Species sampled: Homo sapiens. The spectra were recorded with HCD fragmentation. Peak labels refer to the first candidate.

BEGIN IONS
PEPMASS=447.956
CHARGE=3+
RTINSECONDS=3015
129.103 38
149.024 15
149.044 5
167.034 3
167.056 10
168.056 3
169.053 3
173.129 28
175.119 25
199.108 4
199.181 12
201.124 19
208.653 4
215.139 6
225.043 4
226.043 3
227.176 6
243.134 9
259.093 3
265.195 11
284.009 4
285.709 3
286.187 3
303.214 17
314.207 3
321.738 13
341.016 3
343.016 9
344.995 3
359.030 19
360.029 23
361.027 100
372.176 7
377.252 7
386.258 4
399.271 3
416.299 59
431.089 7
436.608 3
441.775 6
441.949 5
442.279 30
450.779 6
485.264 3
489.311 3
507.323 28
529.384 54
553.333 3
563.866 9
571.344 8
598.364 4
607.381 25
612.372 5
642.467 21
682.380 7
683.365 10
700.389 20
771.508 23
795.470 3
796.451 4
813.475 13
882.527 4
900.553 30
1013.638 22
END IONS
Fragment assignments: 175.119 y1 +R, 303.214 y2 +K, 416.299 y3 +L, 208.653 y3(2+), 529.384 y4 +L, 265.195 y4(2+), 642.467 y5 +L, 321.738 y5(2+), 771.508 y6 +E, 386.258 y6(2+), 900.553 y7 +E, 450.779 y7(2+), 1013.638 y8 +L, 507.323 y8(2+), 563.866 y9(2+) +I, 607.381 y10(2+) +S, 571.344 b5, 700.389 b6 +E, 813.475 b7 +L, 286.187 y2-NH3, 399.271 y3-NH3, 377.252 y6-H2O(2+), 441.775 y7-H2O(2+), 199.108 b2-NH3, 553.333 b5-H2O, 682.380 b6-H2O, 683.365 b6-NH3, 795.470 b7-H2O, 796.451 b7-NH3, 441.949 precursor-H2O(3+), 442.279 precursor-NH3(3+), 173.129 int SI-CO, 199.181 int IL-CO, 201.124 int SI, 215.139 int LE-CO, 227.176 int IL, 243.134 int LE, 259.093 int EE, 314.207 int SIL, 372.176 int LEE, 485.264 int ILEE
Shortlist: {"KSILEELLLKR": "confident, 99%"}
Elemental formula: C61H112N16O17
Share of listed intensity explained: 68%
Protein's organism: Homo sapiens
Order taken from the database: none